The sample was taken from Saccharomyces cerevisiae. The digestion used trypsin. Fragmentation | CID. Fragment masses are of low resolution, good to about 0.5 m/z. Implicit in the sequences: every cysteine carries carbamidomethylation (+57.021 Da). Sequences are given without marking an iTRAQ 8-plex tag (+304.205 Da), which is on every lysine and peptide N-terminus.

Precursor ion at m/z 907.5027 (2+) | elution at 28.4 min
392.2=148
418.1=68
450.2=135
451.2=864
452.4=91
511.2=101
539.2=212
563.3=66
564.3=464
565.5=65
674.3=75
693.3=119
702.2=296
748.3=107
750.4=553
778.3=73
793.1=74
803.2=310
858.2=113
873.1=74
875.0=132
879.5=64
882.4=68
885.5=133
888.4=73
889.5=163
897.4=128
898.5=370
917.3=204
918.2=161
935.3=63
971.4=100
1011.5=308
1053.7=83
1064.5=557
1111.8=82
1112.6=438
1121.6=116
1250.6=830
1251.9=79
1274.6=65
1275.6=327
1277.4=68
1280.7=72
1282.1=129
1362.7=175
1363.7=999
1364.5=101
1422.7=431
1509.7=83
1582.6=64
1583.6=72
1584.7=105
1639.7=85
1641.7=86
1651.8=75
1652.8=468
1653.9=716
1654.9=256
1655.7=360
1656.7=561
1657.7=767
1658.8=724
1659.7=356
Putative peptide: SFYTNFGEIK
Estimated probability: 0.99
Lower-ranked matches: n/a
PTMs: only the fixed ones
Precursor mass error: +2.0 ppm
Share of listed intensity explained: 51%
Cleavages seen: 9 of 9
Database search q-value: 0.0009
Termini: one end was not made by the enzyme
Order not shown by the fragments: none
Matched peaks:
392.2=148 <b1+>
418.1=68 <?>
450.2=135 <?>
451.2=864 <y1+>
452.4=91 <y1+ iso1>
511.2=101 <a2+>
539.2=212 <b2+>
563.3=66 <?>
564.3=464 <y2+>
565.5=65 <y2+ iso1>
674.3=75 <a3+>
693.3=119 <y3+>
702.2=296 <b3+>
748.3=107 <?>
750.4=553 <y4+>
778.3=73 <?>
793.1=74 <?>
803.2=310 <?>
858.2=113 <?>
873.1=74 <?>
875.0=132 <?>
879.5=64 <y5-H2O+>
882.4=68 <?>
885.5=133 <?>
888.4=73 <?>
889.5=163 <?>
897.4=128 <y5+>
898.5=370 <precursor-H2O++>
917.3=204 <b5+>
918.2=161 <?>
935.3=63 <?>
971.4=100 <?>
1011.5=308 <y6+>
1053.7=83 <?>
1064.5=557 <b6+>
1111.8=82 <?>
1112.6=438 <y7+>
1121.6=116 <b7+>
1250.6=830 <b8+>
1251.9=79 <?>
1274.6=65 <?>
1275.6=327 <y8+>
1277.4=68 <?>
1280.7=72 <?>
1282.1=129 <?>
1362.7=175 <?>
1363.7=999 <b9+>
1364.5=101 <b9+ iso1>
1422.7=431 <y9+>
1509.7=83 <?>
1582.6=64 <?>
1583.6=72 <?>
1584.7=105 <?>
1639.7=85 <?>
1641.7=86 <?>
1651.8=75 <?>
1652.8=468 <?>
1653.9=716 <?>
1654.9=256 <?>
1655.7=360 <?>
1656.7=561 <?>
1657.7=767 <?>
1658.8=724 <?>
1659.7=356 <?>